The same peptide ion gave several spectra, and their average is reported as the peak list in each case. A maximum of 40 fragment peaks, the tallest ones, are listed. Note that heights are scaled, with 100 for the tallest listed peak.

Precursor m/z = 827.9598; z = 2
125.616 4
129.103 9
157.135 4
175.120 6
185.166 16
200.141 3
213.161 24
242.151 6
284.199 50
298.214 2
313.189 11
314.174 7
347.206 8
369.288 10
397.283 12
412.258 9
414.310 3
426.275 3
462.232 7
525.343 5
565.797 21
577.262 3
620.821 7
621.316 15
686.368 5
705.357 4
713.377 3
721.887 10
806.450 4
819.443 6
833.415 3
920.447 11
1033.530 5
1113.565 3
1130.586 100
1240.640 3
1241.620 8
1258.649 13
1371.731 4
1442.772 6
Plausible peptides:
  VIALQPISQKDDATR (99%)
Theoretical neutral mass: 1653.9050 Da | Protein match: 7-carboxy-7-deazaguanine synthase (queE, P64554)
Fragment annotation: y(1) 175.120, a(2) 185.166, b(2) 213.161, LQ internal 242.151, b(3) 284.199, IAL internal 298.214, ALQ internal 313.189, y(3) 347.206, a(4) 369.288, b(4) 397.283, IALQ internal 426.275, y(4) 462.232, b(5) 525.343, y(10)^2 565.797, y(5) 577.262, y(11)-H2O^2 620.821, y(11)-NH3^2 621.316, y(12)^2 686.368, y(6) 705.357, y(13)-NH3^2 713.377, y(13)^2 721.887, y(7) 833.415, y(8) 920.447, y(9) 1033.530, y(10)-NH3 1113.565, y(10) 1130.586, y(11)-H2O 1240.640, y(11)-NH3 1241.620, y(11) 1258.649, y(12) 1371.731, y(13) 1442.772

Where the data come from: Sample source (organism): Escherichia coli. The technique used to fragment the peptides was HCD.